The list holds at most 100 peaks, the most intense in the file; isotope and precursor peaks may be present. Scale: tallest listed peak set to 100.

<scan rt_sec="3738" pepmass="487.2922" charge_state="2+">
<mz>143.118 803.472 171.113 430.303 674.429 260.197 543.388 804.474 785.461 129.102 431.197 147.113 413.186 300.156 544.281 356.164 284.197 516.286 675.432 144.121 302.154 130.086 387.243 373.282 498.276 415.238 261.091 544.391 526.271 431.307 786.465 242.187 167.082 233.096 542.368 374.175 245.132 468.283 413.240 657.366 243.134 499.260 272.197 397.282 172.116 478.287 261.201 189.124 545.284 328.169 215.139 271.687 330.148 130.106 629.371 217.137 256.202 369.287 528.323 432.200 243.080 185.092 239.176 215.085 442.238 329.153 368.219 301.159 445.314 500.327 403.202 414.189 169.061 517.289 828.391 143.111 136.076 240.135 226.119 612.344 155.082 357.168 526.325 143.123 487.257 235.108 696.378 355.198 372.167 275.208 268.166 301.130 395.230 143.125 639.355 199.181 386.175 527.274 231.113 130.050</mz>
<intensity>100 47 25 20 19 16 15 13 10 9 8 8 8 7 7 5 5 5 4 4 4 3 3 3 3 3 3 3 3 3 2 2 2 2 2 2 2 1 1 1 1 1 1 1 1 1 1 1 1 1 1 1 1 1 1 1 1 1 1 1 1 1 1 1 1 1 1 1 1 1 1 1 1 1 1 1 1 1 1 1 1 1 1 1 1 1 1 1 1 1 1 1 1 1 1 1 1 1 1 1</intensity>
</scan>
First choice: GIEMLGILK (very strong)
Mods: none | Monoisotopic mass: 972.5678 Da | Bond coverage: 7 of 8 | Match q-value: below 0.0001 | Taxon: Sulfurospirillum multivorans
Ion assignments:
- 129.10: y1-H2O+
- 130.09: y1-NH3+
- 130.11: y1-H2O+ isotope
- 143.12: a2+
- 144.12: a2+ isotope
- 147.11: y1+
- 171.11: b2+
- 172.12: b2+ isotope
- 215.14: int. IE-CO
- 217.14: int. ML-CO
- 233.10: int. EM-CO
- 242.19: y2-H2O+
- 243.08: int. EM-H2O
- 243.13: int. IE
- 245.13: int. ML
- 260.20: y2+
- 261.09: int. EM
- 261.20: y2+ isotope
- 272.20: y5++
- 284.20: int. LGI
- 300.16: b3+
- 301.16: b3+ isotope
- 302.15: int. MLG
- 356.16: int. IEM-H2O
- 357.17: int. IEM-H2O isotope
- 373.28: y3+
- 374.18: int. IEM
- 397.28: int. LGIL
- 403.20: a4+
- 413.19: b4-H2O+
- 414.19: b4-H2O+ isotope
- 415.24: int. MLGI
- 430.30: y4+
- 431.20: b4+
- 431.31: y4+ isotope
- 432.20: b4+ isotope
- 478.29: parent-H2O++
- 487.26: int. IEML
- 516.29: a5+
- 517.29: a5+ isotope
- 526.27: b5-H2O+
- 527.27: b5-H2O+ isotope
- 543.39: y5+
- 544.28: b5+
- 544.39: y5+ isotope
- 545.28: b5+ isotope
- 674.43: y6+
- 675.43: y6+ isotope
- 696.38: b7-H2O+
- 785.46: y7-H2O+
- 786.47: y7-H2O+ isotope
- 803.47: y7+
- 804.47: y7+ isotope

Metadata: Species listed for the study: Sulfurospirillum multivorans and Sulfurospirillum cavolei NBRC 109482. The digesting enzyme was trypsin. Fragmentation by HCD; spectra measured on Orbitrap Fusion.